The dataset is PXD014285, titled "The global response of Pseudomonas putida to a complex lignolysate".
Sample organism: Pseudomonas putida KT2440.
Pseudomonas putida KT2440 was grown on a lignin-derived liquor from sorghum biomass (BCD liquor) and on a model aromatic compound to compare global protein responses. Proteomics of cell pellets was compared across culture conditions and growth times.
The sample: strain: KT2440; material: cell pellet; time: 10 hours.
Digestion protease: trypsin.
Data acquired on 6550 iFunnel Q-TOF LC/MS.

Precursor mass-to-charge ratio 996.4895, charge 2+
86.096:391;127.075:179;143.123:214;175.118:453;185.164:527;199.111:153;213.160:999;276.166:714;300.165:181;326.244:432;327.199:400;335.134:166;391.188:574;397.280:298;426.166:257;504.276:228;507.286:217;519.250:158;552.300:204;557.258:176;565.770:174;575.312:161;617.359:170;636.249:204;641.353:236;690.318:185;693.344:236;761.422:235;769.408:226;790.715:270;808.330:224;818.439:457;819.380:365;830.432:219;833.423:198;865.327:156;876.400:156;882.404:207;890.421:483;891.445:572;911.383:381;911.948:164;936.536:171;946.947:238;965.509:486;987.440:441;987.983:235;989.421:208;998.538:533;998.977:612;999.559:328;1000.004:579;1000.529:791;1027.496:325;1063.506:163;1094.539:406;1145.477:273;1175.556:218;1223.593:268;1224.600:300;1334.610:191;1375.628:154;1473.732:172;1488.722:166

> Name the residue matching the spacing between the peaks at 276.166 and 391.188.
The difference is 115.022, which corresponds to aspartate (D), residue mass 115.027.

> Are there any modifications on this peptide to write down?
No, nothing to report.

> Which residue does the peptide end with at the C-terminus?
Arginine, i.e. R.

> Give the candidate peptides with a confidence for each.
VILADEQEEFGGSLLDTR, probability 99%

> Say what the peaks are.
175.118 = y1, 276.166 = y2, 391.188 = y3, 504.276 = y4, 617.359 = y5, 761.422 = y7, 818.439 = y8, 965.509 = y9, 1094.539 = y10, 1223.593 = y11, 890.421 = y16^2, 946.947 = y17^2, 213.160 = b2, 326.244 = b3, 397.280 = b4, 641.353 = b6, 769.408 = b7, 1027.496 = b9, 1375.628 = b13, 1488.722 = b14, 1334.610 = y12-NH3, 185.164 = a2, 987.983 = parent-NH3^2, 86.096 = immonium L/I, 1224.600 = y11 M+1

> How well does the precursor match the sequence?
The theoretical value, m/z 996.4997, yields a relative error of -10.2 ppm.

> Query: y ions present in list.
y1, y2, y3, y4, y5, y7, y8, y9, y10, y11, y16 and y17.

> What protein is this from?
Sarcosine oxidase subunit alpha (soxA, Q88R09), residues 196 to 213.

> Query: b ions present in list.
b2, b3, b4, b6, b7, b9, b13 and b14.